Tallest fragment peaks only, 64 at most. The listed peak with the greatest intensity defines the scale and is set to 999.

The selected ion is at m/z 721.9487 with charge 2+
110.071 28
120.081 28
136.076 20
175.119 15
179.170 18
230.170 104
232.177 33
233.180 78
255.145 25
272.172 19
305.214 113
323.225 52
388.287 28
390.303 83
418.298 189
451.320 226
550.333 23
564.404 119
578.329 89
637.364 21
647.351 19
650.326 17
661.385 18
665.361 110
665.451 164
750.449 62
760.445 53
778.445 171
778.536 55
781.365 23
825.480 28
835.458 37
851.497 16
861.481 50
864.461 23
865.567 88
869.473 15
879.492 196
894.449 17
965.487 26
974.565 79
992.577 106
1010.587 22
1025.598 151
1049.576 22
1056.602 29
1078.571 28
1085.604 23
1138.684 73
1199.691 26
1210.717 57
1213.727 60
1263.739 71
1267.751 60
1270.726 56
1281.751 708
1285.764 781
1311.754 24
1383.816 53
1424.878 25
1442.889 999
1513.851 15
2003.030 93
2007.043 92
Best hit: [TMTpro]-LC[Carbamidomethyl]SLTLK[TMTpro]
P(correct): 99%
Modifications: a TMTpro tag on the N-terminus, carbamidomethylation on C2 and a TMTpro tag on K7
Formula: C52[13C]14H117N11[15N]4O17S
Monoisotopic mass: 1441.8824 Da
Share of listed intensity explained: 51%
Backbone bonds with an ion: 6 of 6
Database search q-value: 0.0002
Protein: Phosphofurin acidic cluster sorting protein 2 (Pacs2, D3ZJG4)
Position in protein: 41-47
Ion assignments:
* 305.214 = whole tag
* 390.303 = a1
* 418.298 = b1
* 451.320 = y1
* 550.333 = a2
* 564.404 = y2
* 578.329 = b2
* 637.364 = a3
* 647.351 = b3-H2O
* 665.361 = b3
* 665.451 = y3
* 750.449 = a4
* 778.445 = b4
* 778.536 = y4
* 851.497 = a5
* 861.481 = b5-H2O
* 865.567 = y5
* 879.492 = b5
* 974.565 = b6-H2O
* 992.577 = b6
* 1025.598 = y6
* 1442.889 = precursor

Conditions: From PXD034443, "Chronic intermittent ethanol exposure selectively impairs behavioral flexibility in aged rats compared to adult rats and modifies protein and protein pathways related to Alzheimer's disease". Species sampled: Rattus norvegicus. Recorded for this sample: material: hippocampus; time: aged (70 weeks old at start); tmt mix: ethanol gavage and water gavage rats; fraction: 21. The peptides come from proteins digested with trypsin. Run on Q Exactive HF.